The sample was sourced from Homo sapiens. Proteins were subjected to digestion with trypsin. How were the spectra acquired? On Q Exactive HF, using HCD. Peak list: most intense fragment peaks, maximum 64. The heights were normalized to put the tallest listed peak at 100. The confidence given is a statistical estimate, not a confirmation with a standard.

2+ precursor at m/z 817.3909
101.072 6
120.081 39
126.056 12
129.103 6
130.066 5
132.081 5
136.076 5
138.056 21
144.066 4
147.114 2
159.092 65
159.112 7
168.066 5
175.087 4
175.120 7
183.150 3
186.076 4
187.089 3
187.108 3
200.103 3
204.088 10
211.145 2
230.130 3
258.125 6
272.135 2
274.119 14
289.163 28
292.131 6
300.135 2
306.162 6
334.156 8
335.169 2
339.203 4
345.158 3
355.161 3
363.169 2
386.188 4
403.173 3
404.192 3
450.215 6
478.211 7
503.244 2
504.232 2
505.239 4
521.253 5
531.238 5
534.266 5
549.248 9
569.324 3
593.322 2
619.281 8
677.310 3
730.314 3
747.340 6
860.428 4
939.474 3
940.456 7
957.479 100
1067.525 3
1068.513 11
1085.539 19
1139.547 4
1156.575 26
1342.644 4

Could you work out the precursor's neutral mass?
The calculation (m/z − 1.00728) × 2 returns 1632.767 Da.

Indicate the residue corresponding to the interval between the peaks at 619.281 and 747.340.
The gap equals 128.059 and corresponds to glutamine (Q), which has a residue mass of 128.059.

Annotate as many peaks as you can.
101.072 = Q immonium; 120.081 = F immonium; 159.092 = W immonium; 175.120 = y(1); 183.150 = int PL-CO; 200.103 = int AQ; 211.145 = int PL; 230.130 = int WA-CO; 258.125 = int WA; 272.135 = y(2)-NH3; 274.119 = b(3)-H2O; 289.163 = y(2); 292.131 = b(3); 306.162 = int FW-CO; 334.156 = int FW; 339.203 = int QPL; 404.192 = y(3); 450.215 = a(4); 478.211 = b(4); 505.239 = y(4); 521.253 = a(5); 531.238 = b(5)-H2O; 534.266 = y(9)-H2O(2+); 549.248 = b(5); 619.281 = y(5); 677.310 = b(6); 730.314 = y(6)-NH3; 747.340 = y(6); 860.428 = y(7); 939.474 = y(8)-H2O; 940.456 = y(8)-NH3; 957.479 = y(8); 1067.525 = y(9)-H2O; 1068.513 = y(9)-NH3; 1085.539 = y(9); 1139.547 = y(10)-NH3; 1156.575 = y(10); 1342.644 = y(11)

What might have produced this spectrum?
GSFWAQPLQNTDNR
How sure: almost certain, 99%

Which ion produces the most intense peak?
m/z 957.479 is identified as y(8), representing the last 8 residues (PLQNTDNR), charge 1+.

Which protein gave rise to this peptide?
EH domain-containing protein 4 (EHD4, Q9H223), residues 258 to 271.

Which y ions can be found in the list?
y1, y2, y3, y4, y5, y6, y7, y8, y9, y10 and y11.

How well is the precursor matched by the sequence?
Error +1.7 ppm vs. calculated m/z 817.3895.